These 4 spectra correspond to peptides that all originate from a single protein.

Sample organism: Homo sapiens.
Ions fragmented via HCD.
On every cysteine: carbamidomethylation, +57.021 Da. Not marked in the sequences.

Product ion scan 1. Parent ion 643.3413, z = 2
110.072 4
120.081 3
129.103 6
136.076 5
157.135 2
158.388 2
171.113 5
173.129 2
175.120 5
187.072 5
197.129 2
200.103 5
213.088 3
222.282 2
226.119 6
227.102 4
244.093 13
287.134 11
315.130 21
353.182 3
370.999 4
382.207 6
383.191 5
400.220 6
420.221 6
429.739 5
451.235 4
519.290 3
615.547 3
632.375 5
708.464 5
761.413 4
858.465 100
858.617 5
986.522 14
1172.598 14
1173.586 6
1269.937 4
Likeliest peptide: IGEGAPEIVTGSR (confidence 0.99)
Ion assignments: 171.113 -> b2 | 175.120 -> y1 | 187.072 -> int. GE | 226.119 -> int. GAP | 227.102 -> int. PE | 244.093 -> int. GEG | 315.130 -> int. GEGA | 420.221 -> y4 | 429.739 -> y8^2 | 519.290 -> y5 | 632.375 -> y6 | 761.413 -> y7 | 858.465 -> y8 | 986.522 -> y10 | 1172.598 -> y12

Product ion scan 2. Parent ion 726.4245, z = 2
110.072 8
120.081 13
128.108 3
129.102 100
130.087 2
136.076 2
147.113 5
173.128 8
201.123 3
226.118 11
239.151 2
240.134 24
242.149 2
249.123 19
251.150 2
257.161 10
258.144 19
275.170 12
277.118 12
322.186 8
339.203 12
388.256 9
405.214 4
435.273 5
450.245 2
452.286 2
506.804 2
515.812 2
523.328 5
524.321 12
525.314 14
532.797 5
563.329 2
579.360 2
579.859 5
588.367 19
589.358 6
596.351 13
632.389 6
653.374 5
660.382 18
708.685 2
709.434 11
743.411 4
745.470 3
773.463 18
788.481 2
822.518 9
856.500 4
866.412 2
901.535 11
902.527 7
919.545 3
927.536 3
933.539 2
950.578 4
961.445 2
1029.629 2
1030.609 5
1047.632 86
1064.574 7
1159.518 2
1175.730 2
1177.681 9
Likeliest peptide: FEKPQIIAHIQK (confidence 0.99)
Ion assignments: 110.072 -> imm H | 120.081 -> imm F | 129.102 -> y1-H2O | 130.087 -> y1-NH3 | 147.113 -> y1 | 226.118 -> int. PQ | 242.149 -> int. QI | 249.123 -> a2 | 251.150 -> int. HI | 257.161 -> y2-H2O | 258.144 -> y2-NH3 | 275.170 -> y2 | 277.118 -> b2 | 322.186 -> int. IAH | 339.203 -> int. PQI | 388.256 -> y3 | 405.214 -> b3 | 435.273 -> int. IIAH | 450.245 -> int. AHIQ | 452.286 -> int. PQII | 515.812 -> y9-NH3^2 | 523.328 -> int. PQIIA | 524.321 -> y9^2 | 525.314 -> y4 | 532.797 -> b9^2 | 579.859 -> y10-NH3^2 | 588.367 -> y10^2 | 596.351 -> y5 | 653.374 -> b11^2 | 660.382 -> int. PQIIAH | 709.434 -> y6 | 743.411 -> b6 | 822.518 -> y7 | 856.500 -> b7 | 927.536 -> b8 | 933.539 -> y8-NH3 | 950.578 -> y8 | 1030.609 -> y9-NH3 | 1047.632 -> y9 | 1064.574 -> b9 | 1175.730 -> y10 | 1177.681 -> b10

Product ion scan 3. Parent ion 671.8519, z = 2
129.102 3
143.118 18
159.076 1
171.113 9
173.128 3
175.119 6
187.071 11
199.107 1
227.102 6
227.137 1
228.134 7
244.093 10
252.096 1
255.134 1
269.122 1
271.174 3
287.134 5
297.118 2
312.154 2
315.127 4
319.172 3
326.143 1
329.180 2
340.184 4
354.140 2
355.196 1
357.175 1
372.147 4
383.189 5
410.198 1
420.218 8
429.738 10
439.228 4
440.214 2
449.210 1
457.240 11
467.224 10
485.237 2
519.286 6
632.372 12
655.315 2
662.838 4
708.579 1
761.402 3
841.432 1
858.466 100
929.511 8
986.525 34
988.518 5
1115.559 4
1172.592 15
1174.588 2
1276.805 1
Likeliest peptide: GIGEGAPEIVTGSR (confidence 0.99)
Ion assignments: 143.118 -> a2 | 159.076 -> int. TG | 171.113 -> b2 | 175.119 -> y1 | 187.071 -> int. GE | 199.107 -> int. PE-CO | 227.102 -> int. PE | 228.134 -> b3 | 244.093 -> int. GEG | 315.127 -> int. GEGA | 319.172 -> y3 | 329.180 -> a4 | 340.184 -> int. PEI | 357.175 -> b4 | 420.218 -> y4 | 429.738 -> y8^2 | 457.240 -> a6 | 467.224 -> b6-H2O | 485.237 -> b6 | 519.286 -> y5 | 632.372 -> y6 | 662.838 -> parent-H2O^2 | 841.432 -> y8-NH3 | 858.466 -> y8 | 929.511 -> y9 | 986.525 -> y10 | 1115.559 -> y11 | 1172.592 -> y12

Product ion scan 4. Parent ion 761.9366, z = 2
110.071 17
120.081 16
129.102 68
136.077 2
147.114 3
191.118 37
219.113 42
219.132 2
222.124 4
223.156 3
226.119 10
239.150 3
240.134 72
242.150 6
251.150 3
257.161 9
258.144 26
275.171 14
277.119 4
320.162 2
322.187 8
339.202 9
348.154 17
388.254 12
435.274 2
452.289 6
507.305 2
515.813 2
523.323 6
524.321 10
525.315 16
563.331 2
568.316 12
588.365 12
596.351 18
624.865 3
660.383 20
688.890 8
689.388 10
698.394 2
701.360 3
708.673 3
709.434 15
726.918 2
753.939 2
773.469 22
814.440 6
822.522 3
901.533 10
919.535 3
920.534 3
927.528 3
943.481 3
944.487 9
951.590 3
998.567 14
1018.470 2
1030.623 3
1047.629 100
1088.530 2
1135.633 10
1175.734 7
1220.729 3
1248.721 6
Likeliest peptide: AFEKPQIIAHIQK (confidence 0.99)
Ion assignments: 110.071 -> imm H | 120.081 -> imm F | 129.102 -> y1-H2O | 147.114 -> y1 | 191.118 -> a2 | 219.113 -> b2 | 223.156 -> int. HI-CO | 226.119 -> int. PQ | 242.150 -> int. QI | 251.150 -> int. HI | 257.161 -> y2-H2O | 258.144 -> y2-NH3 | 275.171 -> y2 | 277.119 -> int. FE | 320.162 -> a3 | 322.187 -> int. IAH | 339.202 -> int. PQI | 348.154 -> b3 | 388.254 -> y3 | 435.274 -> int. IIAH | 452.289 -> int. PQII | 507.305 -> y4-H2O | 515.813 -> y9-NH3^2 | 523.323 -> int. PQIIA | 524.321 -> y9^2 | 525.315 -> y4 | 568.316 -> b10^2 | 588.365 -> y10^2 | 596.351 -> y5 | 624.865 -> b11^2 | 660.383 -> int. PQIIAH | 688.890 -> b12^2 | 689.388 -> b12^2 iso1 | 701.360 -> b6 | 709.434 -> y6 | 814.440 -> b7 | 822.522 -> y7 | 927.528 -> b8 | 998.567 -> b9 | 1047.629 -> y9 | 1135.633 -> b10 | 1175.734 -> y10 | 1248.721 -> b11

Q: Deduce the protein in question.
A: Dynein axonemal assembly factor 10 (DNAAF10, Q96MX6).

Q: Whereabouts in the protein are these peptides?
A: AFEKPQIIAHIQK (3-15), FEKPQIIAHIQK (4-15), GIGEGAPEIVTGSR (124-137), IGEGAPEIVTGSR (125-137).

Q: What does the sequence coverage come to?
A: 27 out of 357 residues (8%).